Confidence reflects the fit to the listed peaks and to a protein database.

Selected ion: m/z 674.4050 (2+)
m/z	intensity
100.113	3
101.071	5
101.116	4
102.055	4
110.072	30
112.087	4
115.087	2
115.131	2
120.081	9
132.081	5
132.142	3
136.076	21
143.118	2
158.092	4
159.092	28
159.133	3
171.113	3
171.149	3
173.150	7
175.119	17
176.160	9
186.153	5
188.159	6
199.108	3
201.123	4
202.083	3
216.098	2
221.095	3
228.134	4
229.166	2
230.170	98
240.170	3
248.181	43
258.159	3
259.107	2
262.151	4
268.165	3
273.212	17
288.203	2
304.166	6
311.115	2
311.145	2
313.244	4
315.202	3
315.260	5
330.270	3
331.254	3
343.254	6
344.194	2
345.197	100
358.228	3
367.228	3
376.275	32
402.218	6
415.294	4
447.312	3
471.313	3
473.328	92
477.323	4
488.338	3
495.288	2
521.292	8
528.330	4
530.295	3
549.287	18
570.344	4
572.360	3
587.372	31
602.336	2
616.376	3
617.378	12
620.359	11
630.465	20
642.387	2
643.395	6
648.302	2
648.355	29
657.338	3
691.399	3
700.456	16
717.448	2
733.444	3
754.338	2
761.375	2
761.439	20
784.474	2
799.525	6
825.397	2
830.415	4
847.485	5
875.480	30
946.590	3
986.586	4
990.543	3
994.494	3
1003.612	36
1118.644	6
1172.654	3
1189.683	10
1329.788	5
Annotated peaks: 376.275: y1 | 473.328: y2 | 587.372: y3 | 700.456: y4 | 799.525: y5 | 946.590: y6 | 1003.612: y7 | 345.197: b1 | 402.218: b2 | 549.287: b3 | 648.355: b4 | 761.439: b5 | 875.480: b6 | 570.344: y3-17 | 986.586: y7-17 | 521.292: a3 | 620.359: a4 | 733.444: a5 | 847.485: a6 | 228.134: internal IN | 304.166: internal GFV | 120.081: Imm-F | 230.170: whole tag
Hits: {"[+229.1629]-N[+0.9840]GFVINPK[+229.1629]": "very high, 99%"}
Mods: a TMT 6/10/11-plex tag on the N-terminus, deamidation on N1 and a TMT 6/10/11-plex tag on K8; Formula: C57[13C]8H104N12[15N]2O16; Monoisotopic mass: 1346.7964 Da; Intensity explained: 57%; Bond coverage: 7 of 7; Stretches of unproven order: none

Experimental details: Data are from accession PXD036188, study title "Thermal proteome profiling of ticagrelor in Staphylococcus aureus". Source organism: Staphylococcus aureus. The sample: tmt mix: ticagrelor doses and temperatures (2D thermal proteome profiling). Cleaved with trypsin. The mass spectrometer was Q Exactive.